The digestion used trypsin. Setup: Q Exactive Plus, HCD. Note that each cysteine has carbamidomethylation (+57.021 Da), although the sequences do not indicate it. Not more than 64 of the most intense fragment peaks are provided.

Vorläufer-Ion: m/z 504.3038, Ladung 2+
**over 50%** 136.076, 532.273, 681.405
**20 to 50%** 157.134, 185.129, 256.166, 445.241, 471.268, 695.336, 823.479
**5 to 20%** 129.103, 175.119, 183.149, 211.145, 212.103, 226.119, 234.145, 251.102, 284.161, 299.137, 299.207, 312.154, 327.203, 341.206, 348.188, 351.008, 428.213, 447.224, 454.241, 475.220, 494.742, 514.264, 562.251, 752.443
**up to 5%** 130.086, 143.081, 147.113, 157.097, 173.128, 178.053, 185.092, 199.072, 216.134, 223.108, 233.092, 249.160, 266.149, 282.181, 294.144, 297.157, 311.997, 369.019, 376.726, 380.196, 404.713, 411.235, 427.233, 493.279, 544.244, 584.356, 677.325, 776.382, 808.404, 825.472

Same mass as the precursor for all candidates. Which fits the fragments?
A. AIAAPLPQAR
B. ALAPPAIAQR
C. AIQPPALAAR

Pick A, AIAAPLPQAR.

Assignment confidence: confident
Fragment assignments: 175.119 y1 +R; 471.268 y4 +PQA; 584.356 y5 +L; 681.405 y6 +P; 341.206 y6 2+; 752.443 y7 +A; 376.726 y7 2+; 823.479 y8 +A; 185.129 b2 +AI; 256.166 b3 +A; 327.203 b4 +A; 454.241 y4-NH3; 157.134 a2; 299.207 a4; 143.081 internal AA; 183.149 internal PL-CO; 211.145 internal PL; 226.119 internal PQ; 282.181 internal APL; 297.157 internal PQA